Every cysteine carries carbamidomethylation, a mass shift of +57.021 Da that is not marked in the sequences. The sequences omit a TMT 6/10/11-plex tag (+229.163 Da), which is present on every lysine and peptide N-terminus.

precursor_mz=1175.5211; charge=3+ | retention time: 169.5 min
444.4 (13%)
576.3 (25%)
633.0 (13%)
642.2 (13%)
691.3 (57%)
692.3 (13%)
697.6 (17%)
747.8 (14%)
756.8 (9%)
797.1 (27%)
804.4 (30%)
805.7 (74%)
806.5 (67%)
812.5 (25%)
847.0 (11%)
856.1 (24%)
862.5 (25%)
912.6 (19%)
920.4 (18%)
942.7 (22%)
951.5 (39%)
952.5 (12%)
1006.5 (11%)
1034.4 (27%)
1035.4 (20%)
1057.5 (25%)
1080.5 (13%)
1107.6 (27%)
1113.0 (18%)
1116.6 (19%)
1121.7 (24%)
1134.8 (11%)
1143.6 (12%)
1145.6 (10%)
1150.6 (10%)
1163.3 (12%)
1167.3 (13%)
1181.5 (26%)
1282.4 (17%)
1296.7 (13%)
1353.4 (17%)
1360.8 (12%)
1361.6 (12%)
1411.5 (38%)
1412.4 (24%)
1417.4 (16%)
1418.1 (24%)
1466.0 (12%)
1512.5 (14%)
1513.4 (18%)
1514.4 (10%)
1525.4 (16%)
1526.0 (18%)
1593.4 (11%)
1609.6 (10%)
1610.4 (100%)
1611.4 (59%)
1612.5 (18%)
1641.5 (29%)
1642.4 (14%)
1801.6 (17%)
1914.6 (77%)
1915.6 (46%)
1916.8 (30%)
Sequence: LVSDCTEFTETECLPCGESEFLDTWNR
Match confidence: 0.99
Modifications: only the fixed ones; Calculated mass: 3523.5421 Da; Precursor error: -0.2 ppm; Share of listed intensity explained: 69%; Cleavages seen: 17 of 26; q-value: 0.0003; Protein match: Tumor necrosis factor receptor superfamily member 5 (CD40, P25942); Location: 47-73; Precursor neutral mass: 3523.541 Da; Residues the ladder does not order: L1-E7, F21-L22, W25-R27
Interpreted peaks:
444.4 (13%) = ?
576.3 (25%) = y4
633.0 (13%) = ?
642.2 (13%) = ?
691.3 (57%) = y5
692.3 (13%) = y5 isotope
697.6 (17%) = ?
747.8 (14%) = ?
756.8 (9%) = ?
797.1 (27%) = ?
804.4 (30%) = y6 or b5
805.7 (74%) = y13++
806.5 (67%) = ?
812.5 (25%) = ?
847.0 (11%) = ?
856.1 (24%) = ?
862.5 (25%) = y14++
912.6 (19%) = ?
920.4 (18%) = ?
942.7 (22%) = y15++
951.5 (39%) = y7
952.5 (12%) = y7 isotope
1006.5 (11%) = b15++
1034.4 (27%) = b7
1035.4 (20%) = b7 isotope
1057.5 (25%) = y17++
1080.5 (13%) = y8
1107.6 (27%) = ?
1113.0 (18%) = y18-H2O++
1116.6 (19%) = ?
1121.7 (24%) = y18++
1134.8 (11%) = ?
1143.6 (12%) = ?
1145.6 (10%) = ?
1150.6 (10%) = ?
1163.3 (12%) = ?
1167.3 (13%) = y9
1181.5 (26%) = b8
1282.4 (17%) = b9
1296.7 (13%) = y10
1353.4 (17%) = y11
1360.8 (12%) = y22++ or b21++
1361.6 (12%) = ?
1411.5 (38%) = b10
1412.4 (24%) = b10 isotope
1417.4 (16%) = ?
1418.1 (24%) = b22++
1466.0 (12%) = b23-H2O++
1512.5 (14%) = b11
1513.4 (18%) = y12
1514.4 (10%) = y12 isotope
1525.4 (16%) = ?
1526.0 (18%) = b24++
1593.4 (11%) = ?
1609.6 (10%) = b25-H2O++
1610.4 (100%) = y13
1611.4 (59%) = y13 isotope
1612.5 (18%) = ?
1641.5 (29%) = b12
1642.4 (14%) = b12 isotope
1801.6 (17%) = b13
1914.6 (77%) = b14
1915.6 (46%) = b14 isotope
1916.8 (30%) = ?

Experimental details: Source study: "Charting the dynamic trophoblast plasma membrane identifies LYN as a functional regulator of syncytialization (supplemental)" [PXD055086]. Organism: Homo sapiens. Recorded for this sample: extract: streptavidin enrichment of proximity-biotinylated plasma membrane proteins. Peptides were generated by digestion with trypsin. Run on Orbitrap Fusion Lumos, fragmented with CID. Fragment masses are of low resolution, good to about 0.5 m/z.